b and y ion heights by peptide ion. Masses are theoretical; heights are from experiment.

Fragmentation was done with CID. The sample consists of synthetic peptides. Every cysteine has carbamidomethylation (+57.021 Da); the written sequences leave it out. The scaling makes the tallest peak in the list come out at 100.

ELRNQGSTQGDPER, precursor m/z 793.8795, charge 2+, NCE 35
399.235 1 b3
401.214 74 y3
729.358 24 y13++
785.390 51 b7
946.422 3 y9
1014.496 2 b9
1186.545 100 b11
1188.524 6 y11
1412.640 4 b13

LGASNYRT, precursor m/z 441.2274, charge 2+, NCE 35
171.113 57 b2
242.150 29 b3
276.167 23 y2
277.140 4 y4++
320.656 11 y5++
329.182 12 b4
356.175 35 y6++
381.698 48 b7++
384.685 5 y7++
553.273 57 y4
606.288 3 b6
640.305 100 y5
711.342 86 y6
762.389 7 b7
768.363 85 y7

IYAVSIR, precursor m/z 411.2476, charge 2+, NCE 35
277.155 53 b2
288.203 2 y2
348.192 14 b3
354.706 1 y6++
375.235 15 y3
447.260 6 b4
474.303 19 y4
545.341 100 y5
708.404 10 y6

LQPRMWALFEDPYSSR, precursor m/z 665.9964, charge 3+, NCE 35
242.150 8 b2
305.153 6 y5++
349.183 2 y3
362.667 2 y6++
427.188 1 y7++
442.234 5 b7++
498.776 13 b8++
500.722 11 y8++
512.246 3 y4
557.264 5 y9++
572.310 22 b9++
609.299 30 y5
636.832 27 b10++
685.822 1 y11++
694.345 21 b11++
724.326 27 y6
742.871 1 b12++
812.424 2 b6
824.403 2 b13++
853.369 23 y7
867.919 2 b14++
877.920 100 y14++
883.461 7 b7
996.545 10 b8
1000.437 14 y8
1113.521 2 y9
1143.613 2 b9
1387.683 2 b11

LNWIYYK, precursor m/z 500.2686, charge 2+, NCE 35
147.113 2 y1
228.134 33 b2
310.176 11 y2
386.705 4 y5++
414.214 16 b3
443.727 2 y6++
473.239 36 y3
527.298 6 b4
586.324 28 y4
690.361 4 b5
772.403 100 y5
853.424 4 b6
886.446 16 y6

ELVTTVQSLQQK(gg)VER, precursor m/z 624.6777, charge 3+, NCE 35
243.134 4 b2
304.162 4 y2
323.188 2 y4++
342.202 2 b3
387.217 6 y5++
403.230 4 y3
443.250 3 b4
451.246 15 y6++
507.788 26 y7++
544.298 31 b5
551.304 29 y8++
615.333 55 y9++
645.368 1 y4
664.868 76 y10++
715.392 89 y11++
765.915 100 y12++
773.426 1 y5
815.450 48 y13++
1101.601 1 y8

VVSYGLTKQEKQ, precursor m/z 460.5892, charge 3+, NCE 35
199.144 10 b2
449.239 3 b4
466.264 2 y8++
532.273 1 y4
547.796 3 y9++
591.312 100 y10++
640.846 9 y11++

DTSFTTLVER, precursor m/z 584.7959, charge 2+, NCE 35
175.119 5 y1
217.082 17 b2
304.114 39 b3
403.230 57 y3
433.243 48 y7++
451.182 15 b4
476.759 20 y8++
516.314 33 y4
527.282 3 y9++
552.230 30 b5
617.362 63 y5
653.278 12 b6
718.409 100 y6
766.362 26 b7
865.430 61 b8
952.510 68 y8
994.473 9 b9

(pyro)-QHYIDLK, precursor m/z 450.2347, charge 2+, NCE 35
147.113 4 y1
249.098 18 b2
260.197 64 y2
375.224 10 y3
412.162 14 b3
488.308 10 y4
525.246 6 b4
640.273 100 b5
651.371 21 y5
753.357 2 b6

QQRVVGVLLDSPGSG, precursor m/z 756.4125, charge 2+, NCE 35
317.146 74 y4
404.178 43 y5
413.226 4 b3
497.314 2 b9++
512.294 14 b4
519.205 17 y6
554.827 3 b10++
598.343 6 b11++
611.362 44 b5
628.354 2 y13++
632.289 44 y7
646.870 5 b12++
668.384 9 b6
675.380 8 b13++
692.383 4 y14++
718.896 60 b14++
745.373 77 y8
767.452 100 b7
844.441 4 y9
880.536 55 b8
901.463 39 y10
993.620 57 b9
1000.531 17 y11
1099.599 3 y12
1108.647 66 b10
1195.679 94 b11
1255.700 5 y13

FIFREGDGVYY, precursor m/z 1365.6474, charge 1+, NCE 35
564.329 3 b4
693.372 3 b5
750.393 2 b6
865.420 100 b7
922.442 2 b8
958.427 1 y8
1021.510 2 b9
1105.495 1 y9
1184.573 5 b10